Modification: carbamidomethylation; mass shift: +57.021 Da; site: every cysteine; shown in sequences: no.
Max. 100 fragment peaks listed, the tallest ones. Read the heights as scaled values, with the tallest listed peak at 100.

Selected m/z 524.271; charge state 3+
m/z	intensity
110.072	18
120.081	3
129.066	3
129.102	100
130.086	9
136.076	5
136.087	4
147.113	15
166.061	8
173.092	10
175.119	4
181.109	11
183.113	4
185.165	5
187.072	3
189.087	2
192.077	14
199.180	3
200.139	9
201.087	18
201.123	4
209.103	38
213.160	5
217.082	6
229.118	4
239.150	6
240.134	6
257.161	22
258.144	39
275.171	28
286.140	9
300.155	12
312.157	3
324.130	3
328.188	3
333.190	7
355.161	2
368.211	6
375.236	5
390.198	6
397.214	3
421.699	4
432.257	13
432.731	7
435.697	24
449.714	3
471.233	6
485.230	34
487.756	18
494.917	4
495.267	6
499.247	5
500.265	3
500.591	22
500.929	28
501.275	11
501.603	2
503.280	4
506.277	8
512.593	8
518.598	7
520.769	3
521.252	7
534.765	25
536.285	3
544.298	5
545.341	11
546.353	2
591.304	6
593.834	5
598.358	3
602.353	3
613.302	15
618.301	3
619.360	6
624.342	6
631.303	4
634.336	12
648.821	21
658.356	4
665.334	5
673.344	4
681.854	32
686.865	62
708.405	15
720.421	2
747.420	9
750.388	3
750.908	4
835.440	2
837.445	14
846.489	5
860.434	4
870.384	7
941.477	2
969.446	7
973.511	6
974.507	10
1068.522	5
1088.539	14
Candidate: AHDDRFQVVIDQK
Reliability: confident
Other contenders: n/a
Formula: C68H107N21O22 | Explained intensity: 49% | Cleavages seen: 9 of 12 | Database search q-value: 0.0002 | Organism: Pristionchus pacificus | Neutral mass: 1569.791 Da
Peak assignments: 147.113 -> y1 | 275.171 -> y2 | 390.198 -> y3 | 503.280 -> y4 | 602.353 -> y5 | 624.342 -> y10^2+ | 681.854 -> y11^2+ | 750.388 -> y12^2+ | 500.591 -> y12^3+ | 209.103 -> b2 | 324.130 -> b3 | 870.384 -> b7 | 435.697 -> b7^2+ | 969.446 -> b8 | 485.230 -> b8^2+ | 1068.522 -> b9 | 534.765 -> b9^2+ | 591.304 -> b10^2+ | 648.821 -> b11^2+ | 129.102 -> y1-H2O | 130.086 -> y1-NH3 | 258.144 -> y2-NH3 | 673.344 -> y11-NH3^2+ | 181.109 -> a2 | 518.598 -> parent-NH3^3+ | 328.188 -> VID internal | 110.072 -> immonium H | 120.081 -> immonium F | 500.929 -> y12^3+ 13C
Apparently also in the isolation window: AKGEVLHEYIVTGR (3+), giving 175.119 -> y1 | 200.139 -> b2 | 257.161 -> b3 | 333.190 -> y3 | 432.257 -> y4 | 545.341 -> y5 | 598.358 -> b6 | 708.405 -> y6 | 837.445 -> y7 | 974.507 -> y8

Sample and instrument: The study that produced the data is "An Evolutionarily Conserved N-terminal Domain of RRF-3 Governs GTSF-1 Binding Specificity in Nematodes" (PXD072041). Species listed for the study: Caenorhabditis briggsae and Pristionchus pacificus. Experimental condition: material: whole animals (gravid adults); genotype: wild type; treatment: IgG control (rabbit IgG); time: adult; extract: immunoprecipitation. The proteins underwent trypsin digestion. Spectra were acquired by HCD fragmentation; the instrument was Q Exactive Plus.